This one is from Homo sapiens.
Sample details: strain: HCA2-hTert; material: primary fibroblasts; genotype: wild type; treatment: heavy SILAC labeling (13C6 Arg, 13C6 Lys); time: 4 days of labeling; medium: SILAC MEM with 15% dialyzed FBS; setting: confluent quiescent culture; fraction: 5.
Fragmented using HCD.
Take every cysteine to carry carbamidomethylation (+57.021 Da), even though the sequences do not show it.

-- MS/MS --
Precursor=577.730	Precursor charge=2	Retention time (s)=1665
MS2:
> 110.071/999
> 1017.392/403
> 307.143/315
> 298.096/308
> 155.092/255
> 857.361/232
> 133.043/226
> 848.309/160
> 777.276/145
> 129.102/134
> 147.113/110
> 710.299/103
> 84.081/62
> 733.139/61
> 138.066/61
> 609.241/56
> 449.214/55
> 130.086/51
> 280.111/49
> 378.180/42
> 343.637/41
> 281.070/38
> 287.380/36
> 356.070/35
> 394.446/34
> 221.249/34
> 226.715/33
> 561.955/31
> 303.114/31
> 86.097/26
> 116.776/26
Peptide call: HCFTCAACK, 0.99
Monoisotopic mass: 1153.4467 Da; Protein's organism: Homo sapiens
Peak assignments:
* 84.081 = imm(K-NH3)
* 110.071 = imm(H)
* 129.102 = y1-H2O
* 130.086 = y1-NH3
* 133.043 = imm(C(cam))
* 147.113 = y1
* 298.096 = b2
* 307.143 = y2
* 378.180 = y3
* 449.214 = y4
* 609.241 = y5
* 710.299 = y6
* 777.276 = b6
* 848.309 = b7
* 857.361 = y7
* 1017.392 = y8